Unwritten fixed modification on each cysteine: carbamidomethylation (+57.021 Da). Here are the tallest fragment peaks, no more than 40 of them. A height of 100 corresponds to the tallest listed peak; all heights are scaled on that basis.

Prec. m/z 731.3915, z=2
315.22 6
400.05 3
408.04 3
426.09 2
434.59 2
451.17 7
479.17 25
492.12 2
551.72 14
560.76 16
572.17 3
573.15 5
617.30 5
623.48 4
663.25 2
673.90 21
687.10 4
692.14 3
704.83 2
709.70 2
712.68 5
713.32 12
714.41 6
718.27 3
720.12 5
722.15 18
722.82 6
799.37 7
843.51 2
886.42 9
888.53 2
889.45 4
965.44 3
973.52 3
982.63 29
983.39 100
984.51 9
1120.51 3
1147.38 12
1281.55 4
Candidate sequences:
1. DLLHPSPEEEK[+6.0201]R[+6.0201], very high, 99%
Explained intensity: 73%
Bonds covered: 9 of 11
Protein match: Small ribosomal subunit protein eS27 (Rps27, Q6ZWU9)
Protein positions: 6-17
Precursor neutral mass: 1460.768 Da
Peak assignments: {"y2": 315.22, "y6 2+": 400.05, "a4": 451.17, "b4": 479.17, "y8 2+": 492.12, "y9-H2O 2+": 551.72, "y9 2+": 560.76, "y4": 573.15, "y10 2+": 617.30, "b6": 663.25, "y11 2+": 673.90, "prec-H2O 2+": 722.15, "y6": 799.37, "y7": 886.42, "b8": 889.45, "y8-H2O": 965.44, "y8": 983.39, "y8 isotope": 984.51, "y9": 1120.51, "b10": 1147.38, "b11": 1281.55}

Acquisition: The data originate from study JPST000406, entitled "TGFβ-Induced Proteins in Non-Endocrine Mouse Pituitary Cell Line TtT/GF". The biological source of the sample is Mus musculus. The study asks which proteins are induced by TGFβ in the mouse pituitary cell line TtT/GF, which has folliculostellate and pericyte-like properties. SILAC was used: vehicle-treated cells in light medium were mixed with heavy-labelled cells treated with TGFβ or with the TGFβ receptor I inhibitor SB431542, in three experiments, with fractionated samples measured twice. Sample conditions: strain: TtT/GF; material: cultured cells; silac mix: vehicle (light) and TGFβ (heavy); fraction: fraction 5. Enzyme: trypsin. Measurements were performed with LTQ Orbitrap as the instrument. Expect fragment mass errors of up to 0.5 m/z.